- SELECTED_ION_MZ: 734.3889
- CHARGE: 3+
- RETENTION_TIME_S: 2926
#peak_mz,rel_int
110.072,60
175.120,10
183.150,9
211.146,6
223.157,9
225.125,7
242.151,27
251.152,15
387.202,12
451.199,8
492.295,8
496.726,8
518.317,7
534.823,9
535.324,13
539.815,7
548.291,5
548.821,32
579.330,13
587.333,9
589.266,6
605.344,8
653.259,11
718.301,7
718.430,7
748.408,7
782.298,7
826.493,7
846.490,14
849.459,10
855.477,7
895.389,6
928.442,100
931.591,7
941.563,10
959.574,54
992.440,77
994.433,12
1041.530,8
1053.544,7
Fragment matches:
- 175.120: y1+
- 451.199: y3+
- 653.259: y5+
- 782.298: y6+
- 895.389: y7+
- 992.440: y8+
- 496.726: y8++
- 242.151: b2+
- 492.295: b4+
- 579.330: b5+
- 846.490: b8+
- 959.574: b9+
- 548.821: b10++
- 387.202: y3-CH4SO+
- 718.301: y6-CH4SO+
- 928.442: y8-CH4SO+
- 1041.530: y9-CH4SO+
- 225.125: b2-NH3+
- 941.563: b9-H2O+
- 539.815: b10-H2O++
- 183.150: internal PL-CO
- 211.146: internal PL
- 223.157: internal IH-CO
- 251.152: internal IH
- 110.072: imm. H
Match: IQIHSPLGIHIPLESDM[+15.9949]ER
Probability correct: 99%
Mass error: +6.3 ppm; Explained intensity: 81%; From protein: Amine oxidase [copper-containing] 2 (AOC2, O75106); Location: 601-619; Species: Homo sapiens; Neutral mass: 2200.145 Da

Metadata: The sample was obtained from Homo sapiens. The sample was digested using trypsin. The fragmentation method was HCD.